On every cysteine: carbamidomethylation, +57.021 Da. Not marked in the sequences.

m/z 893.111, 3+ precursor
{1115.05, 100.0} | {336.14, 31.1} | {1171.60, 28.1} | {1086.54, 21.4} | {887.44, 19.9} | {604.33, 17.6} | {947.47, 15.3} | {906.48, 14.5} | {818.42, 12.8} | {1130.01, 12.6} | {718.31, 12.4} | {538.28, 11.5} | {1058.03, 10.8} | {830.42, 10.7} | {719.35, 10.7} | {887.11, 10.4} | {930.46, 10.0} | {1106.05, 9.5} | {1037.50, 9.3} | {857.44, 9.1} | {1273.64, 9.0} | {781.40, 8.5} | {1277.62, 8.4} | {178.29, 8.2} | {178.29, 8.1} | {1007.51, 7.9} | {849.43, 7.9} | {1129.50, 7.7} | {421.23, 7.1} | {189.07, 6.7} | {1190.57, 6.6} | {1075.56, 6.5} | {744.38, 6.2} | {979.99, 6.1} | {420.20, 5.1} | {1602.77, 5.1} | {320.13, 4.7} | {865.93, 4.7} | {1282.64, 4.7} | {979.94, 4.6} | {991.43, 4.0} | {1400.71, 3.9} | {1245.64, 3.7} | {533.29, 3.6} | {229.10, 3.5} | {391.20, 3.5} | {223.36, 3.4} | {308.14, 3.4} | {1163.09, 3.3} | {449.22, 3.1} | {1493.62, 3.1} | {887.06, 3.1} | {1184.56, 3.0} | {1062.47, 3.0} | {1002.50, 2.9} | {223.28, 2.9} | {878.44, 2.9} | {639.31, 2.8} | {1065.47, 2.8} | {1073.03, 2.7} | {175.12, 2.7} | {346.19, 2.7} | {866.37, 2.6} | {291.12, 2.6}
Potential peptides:
1. MGFIGGTSDRPAPISDKEVDAIMNR (0.99)
Monoisotopic mass: 2676.3000 Da; Matched intensity: 79%; Cleavages seen: 18 of 24; Protein match: Transcription termination/antitermination protein NusG (nusG, P0AFG1); Precursor neutral mass: 2676.311 Da; Peptide ends: one end was not made by the enzyme; Residues the ladder does not order: S8-D9, R10-A12, P13-I14, S15-D16, M23-N24
Identified fragments: 175.12 [y1], 189.07 [b2], 308.14 [a3], 336.14 [b3], 420.20 [y3], 421.23 [a4], 449.22 [b4], 533.29 [y4], 538.28 [y9^2], 604.33 [y5], 639.31 [y11^2], 719.35 [y6], 781.40 [y22^3], 818.42 [y7], 830.42 [y23^3], 849.43 [y24^3], 865.93 [b17^2], 866.37 [b9], 887.11 [parent-18^3], 887.44 [parent-17^3], 906.48 [y16^2], 930.46 [b18^2], 947.47 [y8], 979.99 [b19^2], 1007.51 [y18^2], 1037.50 [b20^2], 1058.03 [y19^2], 1073.03 [b21^2], 1075.56 [y9], 1086.54 [y20^2], 1106.05 [y21-18^2], 1115.05 [y21^2], 1163.09 [y22-17^2], 1171.60 [y22^2], 1190.57 [b12], 1273.64 [y24^2], 1277.62 [y11], 1400.71 [b14], 1602.77 [b16]

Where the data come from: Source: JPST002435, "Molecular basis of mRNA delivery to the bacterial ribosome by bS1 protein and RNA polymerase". The analysed material came from Escherichia coli. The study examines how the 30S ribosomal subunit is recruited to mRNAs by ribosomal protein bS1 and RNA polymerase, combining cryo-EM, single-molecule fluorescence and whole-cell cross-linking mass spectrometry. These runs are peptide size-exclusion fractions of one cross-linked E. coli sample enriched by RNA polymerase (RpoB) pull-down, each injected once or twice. Recorded for this sample: fraction: peptide SEC fraction 8. Digest: trypsin. These are HCD spectra acquired on Orbitrap Fusion Lumos.